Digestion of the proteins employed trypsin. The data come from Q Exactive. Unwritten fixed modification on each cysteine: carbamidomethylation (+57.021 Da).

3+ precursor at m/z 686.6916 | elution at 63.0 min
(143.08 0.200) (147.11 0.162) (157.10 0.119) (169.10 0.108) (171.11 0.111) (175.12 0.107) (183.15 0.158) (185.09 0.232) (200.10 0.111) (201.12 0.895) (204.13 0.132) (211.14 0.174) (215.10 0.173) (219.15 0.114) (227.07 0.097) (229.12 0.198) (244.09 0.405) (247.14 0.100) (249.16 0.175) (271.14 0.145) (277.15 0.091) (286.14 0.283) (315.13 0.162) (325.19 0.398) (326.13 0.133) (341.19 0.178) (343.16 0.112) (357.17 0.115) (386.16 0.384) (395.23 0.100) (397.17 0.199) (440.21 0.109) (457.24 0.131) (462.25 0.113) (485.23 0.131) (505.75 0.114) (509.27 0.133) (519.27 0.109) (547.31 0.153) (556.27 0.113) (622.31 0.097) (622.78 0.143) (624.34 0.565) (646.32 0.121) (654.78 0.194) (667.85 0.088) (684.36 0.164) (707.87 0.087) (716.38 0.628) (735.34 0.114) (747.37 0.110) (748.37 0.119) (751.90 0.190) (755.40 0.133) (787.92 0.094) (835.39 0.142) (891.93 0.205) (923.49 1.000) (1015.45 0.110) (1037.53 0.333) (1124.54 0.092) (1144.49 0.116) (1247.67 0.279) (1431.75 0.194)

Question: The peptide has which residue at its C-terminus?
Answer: K = lysine.

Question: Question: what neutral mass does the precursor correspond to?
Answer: 2057.053 Da, from (m/z − 1.00728) × 3.

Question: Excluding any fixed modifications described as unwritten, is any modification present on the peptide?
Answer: The answer is no.

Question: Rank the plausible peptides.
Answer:
  AAQDVAAPSPLNPAAHTGLEK	99%

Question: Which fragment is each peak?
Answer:
143.08,b2
147.11,y1
157.10,int PS-CO
169.10,int AP
171.11,int VA
183.15,int PL-CO
185.09,int PS
200.10,int AQ
211.14,int PL
215.10,int DV
244.09,int QD
271.14,b3
286.14,int DVA
315.13,int AQD
325.19,int PLN
343.16,int QDV
357.17,int DVAA
386.16,b4
395.23,int PSPL
457.24,a5
462.25,y9 2+
485.23,b5
509.27,int PSPLN
519.27,y10 2+
547.31,y5
556.27,b6
624.34,y12 2+
667.85,y13 2+
684.36,y6
707.87,y14-NH3 2+
716.38,y14 2+
747.37,b16-H2O 2+
751.90,y15 2+
755.40,y7
923.49,y9
1037.53,y10
1247.67,y12
1431.75,y14